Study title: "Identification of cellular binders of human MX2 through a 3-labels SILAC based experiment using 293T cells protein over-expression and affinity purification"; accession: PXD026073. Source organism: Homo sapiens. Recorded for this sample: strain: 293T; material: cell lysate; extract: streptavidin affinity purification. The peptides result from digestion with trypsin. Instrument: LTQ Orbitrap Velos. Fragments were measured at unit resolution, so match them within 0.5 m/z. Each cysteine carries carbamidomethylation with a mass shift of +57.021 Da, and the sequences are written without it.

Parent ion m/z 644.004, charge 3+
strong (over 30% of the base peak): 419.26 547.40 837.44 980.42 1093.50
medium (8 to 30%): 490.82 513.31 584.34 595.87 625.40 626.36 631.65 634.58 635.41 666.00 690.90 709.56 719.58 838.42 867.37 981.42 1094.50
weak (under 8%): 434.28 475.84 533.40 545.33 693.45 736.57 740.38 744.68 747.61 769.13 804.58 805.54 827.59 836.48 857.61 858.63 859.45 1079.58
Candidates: {"LAM[+15.9949]QEFMILPVGAANFR[+6.0201]": 0.75, "LAMQEFM[+15.9949]ILPVGAANFR[+6.0201]": 0.15}
From protein: Alpha-enolase (ENO1, P06733); Protein positions: 163-179; Protein's organism: Homo sapiens; Neutral mass: 1928.990 Da
Assigned peaks for the leading candidate:
ion	m/z
y8++	419.26
y9++	475.84
b8++	490.82
y4	513.31
b9++	547.40
y5	584.34
b10++	595.87
b13++	709.56
y7	740.38
y8	837.44
y8 13C	838.42
b7	867.37
b8	980.42
b8 13C	981.42
b9	1093.50
b9 13C	1094.50